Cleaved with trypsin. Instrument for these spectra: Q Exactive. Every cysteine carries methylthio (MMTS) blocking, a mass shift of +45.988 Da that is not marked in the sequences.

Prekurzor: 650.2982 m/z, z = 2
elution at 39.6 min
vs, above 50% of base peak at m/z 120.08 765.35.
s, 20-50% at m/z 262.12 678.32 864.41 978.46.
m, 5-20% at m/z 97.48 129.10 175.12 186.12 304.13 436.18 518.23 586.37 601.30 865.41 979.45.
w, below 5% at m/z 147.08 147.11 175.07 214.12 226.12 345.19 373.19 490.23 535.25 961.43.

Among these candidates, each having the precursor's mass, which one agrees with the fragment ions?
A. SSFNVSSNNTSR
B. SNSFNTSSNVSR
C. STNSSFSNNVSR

Choice A (SSFNVSSNNTSR). Compare the matched b and y ions: 8 for A, 3 for B and 1 for C.

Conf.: 99%
Fragment matches:
m/z 120.08: imm(F)
m/z 147.08: a2
m/z 175.07: b2
m/z 175.12: y1
m/z 186.12: int NV-28
m/z 214.12: int NV
m/z 262.12: int FN
m/z 304.13: b3-18
m/z 436.18: b4
m/z 535.25: b5
m/z 678.32: y6
m/z 765.35: y7
m/z 864.41: y8
m/z 961.43: y9-17
m/z 978.46: y9